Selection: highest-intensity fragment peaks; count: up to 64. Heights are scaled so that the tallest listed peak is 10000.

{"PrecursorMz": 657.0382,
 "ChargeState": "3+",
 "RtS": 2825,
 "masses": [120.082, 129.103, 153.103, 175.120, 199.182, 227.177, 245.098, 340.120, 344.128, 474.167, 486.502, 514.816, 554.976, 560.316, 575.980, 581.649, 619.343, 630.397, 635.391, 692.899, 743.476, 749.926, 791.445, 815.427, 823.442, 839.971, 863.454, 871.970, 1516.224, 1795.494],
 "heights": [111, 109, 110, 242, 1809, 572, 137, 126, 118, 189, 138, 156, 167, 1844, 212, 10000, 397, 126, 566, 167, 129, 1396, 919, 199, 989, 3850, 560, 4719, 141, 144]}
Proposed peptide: LLPM(+15.99)NDQIRELQTIIR
Reliability: 99%
Mods: oxidation on M4
Precursor mass error: +5.1 ppm
Explained intensity: 88%
Protein match: Uracil phosphoribosyltransferase homolog (UPRT, Q96BW1)
Protein positions: 112-127
Precursor neutral mass: 1968.093 Da
Order taken from the database: Q7-I8, R9-E10, Q12-I15
Explained peaks: 175.120 y1, 199.182 a2, 227.177 b2, 474.167 int. PM(+15.99)ND, 514.816 y8++, 581.649 y14+++, 619.343 y15+++, 630.397 y5, 635.391 y10++, 692.899 y11++, 743.476 y6, 749.926 y12++, 791.445 y13-CH4SO++, 823.442 y13++, 839.971 y14-CH4SO++, 863.454 y14-NH3++, 871.970 y14++

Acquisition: The biological material was derived from Homo sapiens. Digestion of the proteins employed trypsin. Peptides were fragmented with HCD.